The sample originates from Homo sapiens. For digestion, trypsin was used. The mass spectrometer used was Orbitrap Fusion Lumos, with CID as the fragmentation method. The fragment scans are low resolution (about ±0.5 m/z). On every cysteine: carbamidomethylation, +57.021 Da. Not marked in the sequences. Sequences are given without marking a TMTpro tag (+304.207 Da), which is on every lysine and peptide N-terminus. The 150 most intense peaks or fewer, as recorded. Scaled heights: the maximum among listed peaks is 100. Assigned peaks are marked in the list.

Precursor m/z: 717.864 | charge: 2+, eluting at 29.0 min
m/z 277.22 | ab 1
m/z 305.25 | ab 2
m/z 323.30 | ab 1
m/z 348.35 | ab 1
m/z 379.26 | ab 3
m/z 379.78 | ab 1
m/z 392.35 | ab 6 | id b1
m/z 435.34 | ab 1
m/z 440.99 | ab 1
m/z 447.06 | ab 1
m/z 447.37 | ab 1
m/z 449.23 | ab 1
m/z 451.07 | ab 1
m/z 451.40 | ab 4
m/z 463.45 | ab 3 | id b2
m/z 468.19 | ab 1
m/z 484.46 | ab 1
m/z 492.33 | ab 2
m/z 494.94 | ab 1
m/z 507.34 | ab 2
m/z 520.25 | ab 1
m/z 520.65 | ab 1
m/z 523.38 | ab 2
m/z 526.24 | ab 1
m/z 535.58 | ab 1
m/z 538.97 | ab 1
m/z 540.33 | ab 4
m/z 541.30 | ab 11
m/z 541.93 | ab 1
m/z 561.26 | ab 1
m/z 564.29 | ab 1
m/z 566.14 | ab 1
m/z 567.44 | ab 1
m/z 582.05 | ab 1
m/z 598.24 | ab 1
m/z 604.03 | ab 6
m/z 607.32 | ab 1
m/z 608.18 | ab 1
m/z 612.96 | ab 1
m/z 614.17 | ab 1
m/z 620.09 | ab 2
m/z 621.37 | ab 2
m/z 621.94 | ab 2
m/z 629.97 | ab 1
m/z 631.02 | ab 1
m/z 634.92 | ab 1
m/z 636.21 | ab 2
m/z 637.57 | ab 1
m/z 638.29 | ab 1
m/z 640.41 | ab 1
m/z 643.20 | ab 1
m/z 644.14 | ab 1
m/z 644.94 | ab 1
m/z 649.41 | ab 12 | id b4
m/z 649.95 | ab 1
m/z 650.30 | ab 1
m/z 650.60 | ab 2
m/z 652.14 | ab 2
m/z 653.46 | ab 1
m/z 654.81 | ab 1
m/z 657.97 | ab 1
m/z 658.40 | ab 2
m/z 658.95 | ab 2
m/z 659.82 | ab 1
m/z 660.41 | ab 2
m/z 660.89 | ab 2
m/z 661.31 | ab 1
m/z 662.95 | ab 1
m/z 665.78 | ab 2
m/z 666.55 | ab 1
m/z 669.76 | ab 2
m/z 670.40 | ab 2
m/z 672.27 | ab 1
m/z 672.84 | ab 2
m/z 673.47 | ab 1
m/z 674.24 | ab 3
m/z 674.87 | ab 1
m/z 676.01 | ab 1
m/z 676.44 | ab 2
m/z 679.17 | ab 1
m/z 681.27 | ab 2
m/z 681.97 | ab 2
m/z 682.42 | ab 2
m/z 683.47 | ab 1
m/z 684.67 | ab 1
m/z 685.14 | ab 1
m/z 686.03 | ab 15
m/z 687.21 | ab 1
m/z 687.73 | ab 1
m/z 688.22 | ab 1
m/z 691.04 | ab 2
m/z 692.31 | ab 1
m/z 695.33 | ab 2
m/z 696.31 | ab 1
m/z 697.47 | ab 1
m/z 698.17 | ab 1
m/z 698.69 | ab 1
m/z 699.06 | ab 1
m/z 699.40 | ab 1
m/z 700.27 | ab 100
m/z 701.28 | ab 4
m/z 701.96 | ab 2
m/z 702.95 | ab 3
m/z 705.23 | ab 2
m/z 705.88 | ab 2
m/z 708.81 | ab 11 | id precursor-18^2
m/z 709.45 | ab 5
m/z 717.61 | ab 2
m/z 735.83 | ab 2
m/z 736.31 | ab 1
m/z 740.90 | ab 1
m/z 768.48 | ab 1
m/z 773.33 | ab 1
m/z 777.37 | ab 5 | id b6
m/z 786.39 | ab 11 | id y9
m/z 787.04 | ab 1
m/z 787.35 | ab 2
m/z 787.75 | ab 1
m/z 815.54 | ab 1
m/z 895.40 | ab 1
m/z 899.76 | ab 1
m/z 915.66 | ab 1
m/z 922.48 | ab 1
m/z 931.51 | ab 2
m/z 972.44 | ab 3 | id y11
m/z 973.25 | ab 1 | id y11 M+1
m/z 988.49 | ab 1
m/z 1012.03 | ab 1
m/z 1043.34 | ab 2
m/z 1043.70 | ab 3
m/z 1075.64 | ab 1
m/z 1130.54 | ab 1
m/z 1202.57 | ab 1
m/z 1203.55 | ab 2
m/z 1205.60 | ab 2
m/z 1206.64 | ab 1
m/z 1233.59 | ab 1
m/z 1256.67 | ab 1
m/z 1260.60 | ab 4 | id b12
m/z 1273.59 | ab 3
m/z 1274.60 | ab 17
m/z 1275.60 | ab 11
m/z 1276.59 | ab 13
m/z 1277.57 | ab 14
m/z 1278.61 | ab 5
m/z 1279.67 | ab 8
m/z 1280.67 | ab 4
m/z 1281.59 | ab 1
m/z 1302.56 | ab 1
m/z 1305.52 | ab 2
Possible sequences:
- SAGEAGPGGSQGR, 90%
Mods: only the fixed ones | Elemental formula: C51[13C]7H96N18[15N]2O22 | Explained intensity: 13% | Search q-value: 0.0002 | Protein: Nucleolar MIF4G domain-containing protein 1 (NOM1, Q5C9Z4) | Protein positions: 6-18 | Organism: Homo sapiens | Measured neutral mass: 1433.713 Da | Order taken from the database: G3-E4, A5-G6, P7-G12